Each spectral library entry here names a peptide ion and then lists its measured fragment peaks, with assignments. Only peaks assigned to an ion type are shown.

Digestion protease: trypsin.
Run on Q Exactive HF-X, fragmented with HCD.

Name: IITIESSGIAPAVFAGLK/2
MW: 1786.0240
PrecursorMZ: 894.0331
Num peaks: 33
187.147 50 int(IT-CO)
197.131 7 int(IT-H2O)
199.183 48 a2
215.142 48 int(IT)
227.179 53 b2
243.137 12 int(IE)
268.170 6 int(PAV)
310.217 67 b3-H2O
317.223 13 y3
328.227 73 b3
344.186 29 int(TIE)
388.261 20 y4
413.316 10 a4
423.302 27 b4-H2O
431.219 8 int(TIES)
441.313 9 b4
457.272 25 int(ITIE)
486.278 7 int(PAVFA)
535.331 37 y5
552.345 8 b5-H2O
570.359 11 b5
634.404 10 y6
783.435 12 b8-H2O
801.446 9 b8
802.493 100 y8
873.531 99 y9
986.613 23 y10
1043.639 58 y11
1130.671 42 y12
1217.705 65 y13
1346.750 47 y14
1459.844 9 y15
1560.878 9 y16
P(correct): 99%